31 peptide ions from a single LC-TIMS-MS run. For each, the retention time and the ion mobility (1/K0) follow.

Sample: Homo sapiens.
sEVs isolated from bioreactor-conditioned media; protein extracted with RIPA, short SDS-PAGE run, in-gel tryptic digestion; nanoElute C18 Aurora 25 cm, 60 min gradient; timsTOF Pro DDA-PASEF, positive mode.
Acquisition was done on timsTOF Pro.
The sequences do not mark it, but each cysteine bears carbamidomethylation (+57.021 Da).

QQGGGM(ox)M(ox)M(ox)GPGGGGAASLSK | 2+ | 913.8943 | 11.9 min | 1.079
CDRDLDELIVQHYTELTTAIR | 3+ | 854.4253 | 46.4 min | 0.999
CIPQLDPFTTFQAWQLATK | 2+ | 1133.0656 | 57.9 min | 1.239
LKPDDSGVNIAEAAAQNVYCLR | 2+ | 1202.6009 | 41.1 min | 1.274
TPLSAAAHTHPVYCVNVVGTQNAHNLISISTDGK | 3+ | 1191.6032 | 34.3 min | 1.162
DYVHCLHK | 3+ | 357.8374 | 11.0 min | 0.676
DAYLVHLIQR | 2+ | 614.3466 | 33.9 min | 0.952
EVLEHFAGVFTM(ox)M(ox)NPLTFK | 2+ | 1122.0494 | 46.6 min | 1.252
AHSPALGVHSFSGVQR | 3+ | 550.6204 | 17.8 min | 0.866
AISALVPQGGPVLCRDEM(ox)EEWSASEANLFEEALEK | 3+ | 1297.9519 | 52.8 min | 1.134
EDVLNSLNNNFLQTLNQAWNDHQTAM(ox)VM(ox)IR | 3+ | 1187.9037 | 55.8 min | 1.096
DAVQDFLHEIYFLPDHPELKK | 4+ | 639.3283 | 51.3 min | 0.849
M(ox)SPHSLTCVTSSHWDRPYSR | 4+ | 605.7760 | 19.6 min | 0.853
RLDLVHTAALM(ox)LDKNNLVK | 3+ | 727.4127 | 33.6 min | 0.994
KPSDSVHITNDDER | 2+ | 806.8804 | 10.1 min | 1.037
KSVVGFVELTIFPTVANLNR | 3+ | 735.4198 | 53.7 min | 1.012
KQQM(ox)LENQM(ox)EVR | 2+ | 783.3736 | 9.6 min | 1.010
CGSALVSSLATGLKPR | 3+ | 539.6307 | 32.1 min | 0.907
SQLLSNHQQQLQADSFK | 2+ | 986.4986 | 23.0 min | 1.166
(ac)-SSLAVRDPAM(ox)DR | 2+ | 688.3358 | 21.2 min | 0.989
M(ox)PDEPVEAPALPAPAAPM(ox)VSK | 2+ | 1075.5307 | 33.7 min | 1.223
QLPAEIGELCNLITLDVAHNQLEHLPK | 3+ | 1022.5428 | 54.4 min | 1.182
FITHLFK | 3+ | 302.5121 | 24.7 min | 0.715
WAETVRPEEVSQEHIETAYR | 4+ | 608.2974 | 26.0 min | 0.908
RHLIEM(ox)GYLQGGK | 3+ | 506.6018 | 14.9 min | 0.788
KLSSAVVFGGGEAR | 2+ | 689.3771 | 20.6 min | 0.978
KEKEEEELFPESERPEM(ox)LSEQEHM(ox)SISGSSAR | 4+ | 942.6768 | 23.3 min | 1.086
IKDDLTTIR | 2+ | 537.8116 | 17.5 min | 0.879
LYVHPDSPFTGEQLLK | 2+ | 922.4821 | 35.9 min | 1.151
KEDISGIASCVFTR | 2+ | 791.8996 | 32.5 min | 1.031
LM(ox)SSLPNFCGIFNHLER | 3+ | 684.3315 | 46.3 min | 0.898